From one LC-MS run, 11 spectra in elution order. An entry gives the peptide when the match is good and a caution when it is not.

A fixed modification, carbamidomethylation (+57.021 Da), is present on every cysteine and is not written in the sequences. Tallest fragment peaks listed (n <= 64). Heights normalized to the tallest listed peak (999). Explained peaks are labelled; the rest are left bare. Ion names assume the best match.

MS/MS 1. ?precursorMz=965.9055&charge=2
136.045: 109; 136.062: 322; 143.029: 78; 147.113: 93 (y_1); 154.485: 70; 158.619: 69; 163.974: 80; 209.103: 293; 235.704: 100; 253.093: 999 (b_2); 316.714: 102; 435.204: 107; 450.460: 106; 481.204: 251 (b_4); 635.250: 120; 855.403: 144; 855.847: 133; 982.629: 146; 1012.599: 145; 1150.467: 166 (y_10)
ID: DHLDYHGDMEHYEAAK
Posterior probability: 0.90
Modifications: none
Calculated monoisotopic mass: 1929.7952 Da
Bond coverage: 4 of 15
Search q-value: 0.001
Order not shown by the fragments: D1-H2, L3-D4, Y5-H6, G7-A15

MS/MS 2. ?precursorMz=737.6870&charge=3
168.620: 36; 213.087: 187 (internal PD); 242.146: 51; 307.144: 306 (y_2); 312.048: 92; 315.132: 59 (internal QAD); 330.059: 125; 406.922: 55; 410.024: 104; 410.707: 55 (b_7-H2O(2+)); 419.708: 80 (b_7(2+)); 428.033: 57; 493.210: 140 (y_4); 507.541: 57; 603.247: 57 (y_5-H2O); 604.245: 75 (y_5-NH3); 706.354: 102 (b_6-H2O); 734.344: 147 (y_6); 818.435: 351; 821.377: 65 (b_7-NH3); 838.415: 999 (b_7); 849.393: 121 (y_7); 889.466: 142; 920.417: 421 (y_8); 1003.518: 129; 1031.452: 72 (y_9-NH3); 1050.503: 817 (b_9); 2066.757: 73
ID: HRLETSNPDLQADLQGECK
Posterior probability: 0.90
Modifications: only the fixed ones
Calculated monoisotopic mass: 2210.0386 Da
Bond coverage: 7 of 18
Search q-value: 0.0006
Order not shown by the fragments: H1-N7, P8-D9, L10-Q11, L14-Q15, G16-E17, C18-K19

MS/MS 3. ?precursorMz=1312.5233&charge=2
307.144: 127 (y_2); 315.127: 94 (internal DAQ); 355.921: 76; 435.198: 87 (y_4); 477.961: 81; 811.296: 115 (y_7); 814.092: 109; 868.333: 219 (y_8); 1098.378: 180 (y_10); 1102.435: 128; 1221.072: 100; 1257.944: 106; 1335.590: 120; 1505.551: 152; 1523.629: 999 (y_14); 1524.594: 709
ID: DGAEDAQDDLAPSIQDDGCESGACK
Posterior probability: 0.90
Modifications: only the fixed ones
Calculated monoisotopic mass: 2623.0286 Da
Bond coverage: 6 of 24
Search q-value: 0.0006
Order not shown by the fragments: D1-A11, P12-Q15, C19-S21, G22-A23, C24-K25

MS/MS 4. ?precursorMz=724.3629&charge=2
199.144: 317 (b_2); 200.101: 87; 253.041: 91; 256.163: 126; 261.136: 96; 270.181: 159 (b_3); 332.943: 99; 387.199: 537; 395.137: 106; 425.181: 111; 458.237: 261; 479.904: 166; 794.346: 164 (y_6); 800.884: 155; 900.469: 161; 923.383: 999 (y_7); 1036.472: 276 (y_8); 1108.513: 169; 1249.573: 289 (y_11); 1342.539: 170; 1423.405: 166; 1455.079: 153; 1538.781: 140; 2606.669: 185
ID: VVAAAIEQNFDDR
Posterior probability: 0.90
Modifications: none
Calculated monoisotopic mass: 1446.7103 Da
Bond coverage: 5 of 12
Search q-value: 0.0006
Order not shown by the fragments: Q8-R13

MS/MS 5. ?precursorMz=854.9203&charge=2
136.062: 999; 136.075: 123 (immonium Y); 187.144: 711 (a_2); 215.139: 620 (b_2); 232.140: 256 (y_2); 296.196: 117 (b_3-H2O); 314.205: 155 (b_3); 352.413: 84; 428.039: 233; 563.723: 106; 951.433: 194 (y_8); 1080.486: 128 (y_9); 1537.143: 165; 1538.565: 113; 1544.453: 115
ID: TLVALMENYQQADGR
Posterior probability: 0.90
Modifications: none
Calculated monoisotopic mass: 1707.8250 Da
Bond coverage: 5 of 14
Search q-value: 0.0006
Order not shown by the fragments: T1-L2, A4-M6, N8-D13, G14-R15

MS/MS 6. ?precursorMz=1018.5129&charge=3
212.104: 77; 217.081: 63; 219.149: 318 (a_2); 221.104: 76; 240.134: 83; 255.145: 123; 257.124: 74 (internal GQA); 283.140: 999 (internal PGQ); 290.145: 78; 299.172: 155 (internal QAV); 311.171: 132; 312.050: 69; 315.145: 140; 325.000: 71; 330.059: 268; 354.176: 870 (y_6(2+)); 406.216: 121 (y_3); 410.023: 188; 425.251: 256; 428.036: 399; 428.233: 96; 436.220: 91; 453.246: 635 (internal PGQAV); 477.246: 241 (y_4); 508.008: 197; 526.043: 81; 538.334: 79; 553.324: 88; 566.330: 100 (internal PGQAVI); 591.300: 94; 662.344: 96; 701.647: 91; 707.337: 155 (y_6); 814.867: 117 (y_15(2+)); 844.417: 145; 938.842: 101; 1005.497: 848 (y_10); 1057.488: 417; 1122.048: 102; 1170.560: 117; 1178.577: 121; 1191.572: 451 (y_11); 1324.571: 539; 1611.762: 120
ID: FVPGQAVILTGWGVGENHWGGLATEACVK
Posterior probability: 0.60

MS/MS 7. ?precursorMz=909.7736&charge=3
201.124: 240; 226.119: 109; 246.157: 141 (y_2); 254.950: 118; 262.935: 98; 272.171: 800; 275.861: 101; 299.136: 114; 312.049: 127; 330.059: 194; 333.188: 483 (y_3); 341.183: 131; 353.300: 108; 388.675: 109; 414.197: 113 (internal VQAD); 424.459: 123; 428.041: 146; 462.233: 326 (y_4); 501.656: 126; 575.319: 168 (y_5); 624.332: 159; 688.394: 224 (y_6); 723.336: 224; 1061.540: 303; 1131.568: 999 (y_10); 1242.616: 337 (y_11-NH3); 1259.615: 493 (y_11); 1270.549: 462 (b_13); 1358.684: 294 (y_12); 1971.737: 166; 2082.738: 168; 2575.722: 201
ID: DFHPGMLDATAGGVVQADEQLLESAR
Posterior probability: 0.90
Modifications: none
Calculated monoisotopic mass: 2726.2970 Da
Bond coverage: 9 of 25
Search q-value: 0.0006
Order not shown by the fragments: D1-G13, A17-Q20, A25-R26

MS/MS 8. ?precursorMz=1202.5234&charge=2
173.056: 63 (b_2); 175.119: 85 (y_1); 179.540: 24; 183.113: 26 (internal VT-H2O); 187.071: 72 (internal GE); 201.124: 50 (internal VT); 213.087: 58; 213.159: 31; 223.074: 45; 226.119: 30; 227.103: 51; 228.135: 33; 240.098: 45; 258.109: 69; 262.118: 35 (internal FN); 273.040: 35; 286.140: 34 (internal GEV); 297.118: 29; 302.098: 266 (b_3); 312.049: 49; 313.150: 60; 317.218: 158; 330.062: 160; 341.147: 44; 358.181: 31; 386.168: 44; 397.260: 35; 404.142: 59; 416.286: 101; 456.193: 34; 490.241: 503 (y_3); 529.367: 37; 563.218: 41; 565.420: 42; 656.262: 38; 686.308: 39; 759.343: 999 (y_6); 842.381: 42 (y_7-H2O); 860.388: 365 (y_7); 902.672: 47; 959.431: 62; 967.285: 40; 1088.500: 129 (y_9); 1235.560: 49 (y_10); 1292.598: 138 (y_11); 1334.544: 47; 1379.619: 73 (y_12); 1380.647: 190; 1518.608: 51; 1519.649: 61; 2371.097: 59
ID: DGEVTDFNFSGFEVTPGDWER
Posterior probability: 0.99
Modifications: none
Calculated monoisotopic mass: 2403.0291 Da
Bond coverage: 10 of 20
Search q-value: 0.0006
Order not shown by the fragments: D1-G2, V4-F9, E13-V14, P16-D18, W19-E20

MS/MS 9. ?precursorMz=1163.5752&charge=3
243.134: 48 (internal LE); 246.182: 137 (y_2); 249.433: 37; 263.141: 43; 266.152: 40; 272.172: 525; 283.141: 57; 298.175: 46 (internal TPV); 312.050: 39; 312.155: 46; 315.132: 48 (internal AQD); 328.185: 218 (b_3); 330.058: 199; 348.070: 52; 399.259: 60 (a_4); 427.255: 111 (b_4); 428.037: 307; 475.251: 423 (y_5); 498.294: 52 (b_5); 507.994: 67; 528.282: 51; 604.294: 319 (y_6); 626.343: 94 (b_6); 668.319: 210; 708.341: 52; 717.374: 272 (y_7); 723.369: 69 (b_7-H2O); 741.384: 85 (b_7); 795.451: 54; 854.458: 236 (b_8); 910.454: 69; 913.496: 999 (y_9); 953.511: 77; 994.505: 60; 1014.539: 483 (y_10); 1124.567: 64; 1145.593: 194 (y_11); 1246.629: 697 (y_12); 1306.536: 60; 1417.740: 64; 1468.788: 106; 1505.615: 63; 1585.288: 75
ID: LVDVAQDLVVTEDDCGTLEGITMTPVIEGGDVK
Posterior probability: 0.90
Modifications: only the fixed ones
Calculated monoisotopic mass: 3487.6950 Da
Bond coverage: 14 of 32
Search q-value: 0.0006
Order not shown by the fragments: L1-D3, V9-I21, P25-V26, G29-D31, V32-K33

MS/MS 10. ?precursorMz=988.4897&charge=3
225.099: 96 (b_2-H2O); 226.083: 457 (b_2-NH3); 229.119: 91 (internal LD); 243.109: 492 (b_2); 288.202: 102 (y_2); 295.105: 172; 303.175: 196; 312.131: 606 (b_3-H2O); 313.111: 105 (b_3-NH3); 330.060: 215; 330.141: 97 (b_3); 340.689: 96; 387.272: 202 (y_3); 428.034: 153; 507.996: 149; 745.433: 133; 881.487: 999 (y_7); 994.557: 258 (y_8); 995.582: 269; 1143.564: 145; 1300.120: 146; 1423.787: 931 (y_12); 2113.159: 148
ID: NQSVGENYTTDM(ox)AITNTLIHELDVLR
Posterior probability: 0.90
Modifications: oxidation on M12
Calculated monoisotopic mass: 2962.4342 Da
Bond coverage: 7 of 25
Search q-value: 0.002
Order not shown by the fragments: N1-Q2, V4-I14, T15-L18, H20-D23, L25-R26

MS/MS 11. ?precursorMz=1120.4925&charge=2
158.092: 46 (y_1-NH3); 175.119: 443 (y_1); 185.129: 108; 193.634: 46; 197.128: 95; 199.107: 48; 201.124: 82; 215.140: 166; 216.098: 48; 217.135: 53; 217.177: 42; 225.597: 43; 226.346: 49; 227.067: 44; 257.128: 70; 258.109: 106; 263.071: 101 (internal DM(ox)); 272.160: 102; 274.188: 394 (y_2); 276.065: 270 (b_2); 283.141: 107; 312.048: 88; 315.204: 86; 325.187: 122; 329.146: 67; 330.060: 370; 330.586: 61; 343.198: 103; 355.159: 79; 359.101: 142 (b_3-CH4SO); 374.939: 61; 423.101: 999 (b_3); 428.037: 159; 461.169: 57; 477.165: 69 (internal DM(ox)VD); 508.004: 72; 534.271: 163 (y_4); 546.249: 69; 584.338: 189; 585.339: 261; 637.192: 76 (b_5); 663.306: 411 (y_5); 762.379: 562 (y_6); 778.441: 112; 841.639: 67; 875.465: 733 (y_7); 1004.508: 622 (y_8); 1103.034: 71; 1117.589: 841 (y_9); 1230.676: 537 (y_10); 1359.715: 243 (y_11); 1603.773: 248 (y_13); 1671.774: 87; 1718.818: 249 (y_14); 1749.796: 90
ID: CDM(ox)VDDEELLELVEMEVR
Posterior probability: 0.99
Modifications: oxidation on M3
Calculated monoisotopic mass: 2238.9694 Da
Bond coverage: 14 of 17
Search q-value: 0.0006
Order not shown by the fragments: C1-D2, D6-E7, M15-E16

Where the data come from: Runs appear to be phosphoproteomic analyses (HAMMOC phosphopeptide enrichment) of Klebsiella pneumoniae and a magA-related sample. Digested with trypsin.